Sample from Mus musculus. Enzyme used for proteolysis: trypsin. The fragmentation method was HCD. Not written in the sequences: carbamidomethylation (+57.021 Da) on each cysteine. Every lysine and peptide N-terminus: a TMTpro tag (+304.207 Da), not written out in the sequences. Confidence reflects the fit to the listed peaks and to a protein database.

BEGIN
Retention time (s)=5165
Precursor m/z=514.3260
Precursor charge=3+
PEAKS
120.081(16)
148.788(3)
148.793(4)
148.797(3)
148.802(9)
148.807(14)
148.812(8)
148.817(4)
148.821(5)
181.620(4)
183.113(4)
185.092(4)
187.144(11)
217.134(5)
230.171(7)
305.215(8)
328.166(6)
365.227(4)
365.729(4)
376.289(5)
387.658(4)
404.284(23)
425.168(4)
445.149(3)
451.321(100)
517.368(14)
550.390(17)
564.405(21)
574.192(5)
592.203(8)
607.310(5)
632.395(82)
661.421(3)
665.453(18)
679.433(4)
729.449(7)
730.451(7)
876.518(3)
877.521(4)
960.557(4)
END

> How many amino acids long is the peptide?
8 residues.

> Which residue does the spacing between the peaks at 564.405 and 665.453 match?
The distance between the peaks is 101.048, which fits the residue mass of threonine (T), 101.048.

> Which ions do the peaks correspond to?
* 451.321 = y1
* 564.405 = y2
* 665.453 = y3
* 404.284 = b1
* 517.368 = b2
* 632.395 = b3
* 729.449 = b4
* 876.518 = b5
* 376.289 = a1
* 120.081 = imm(F)
* 305.215 = tag ion

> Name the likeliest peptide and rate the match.
VLDPFTIK
Match confidence: fairly confident, 90%
Competing matches: none found

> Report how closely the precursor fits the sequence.
The error is +2.6 ppm relative to the theoretical m/z of 514.3247.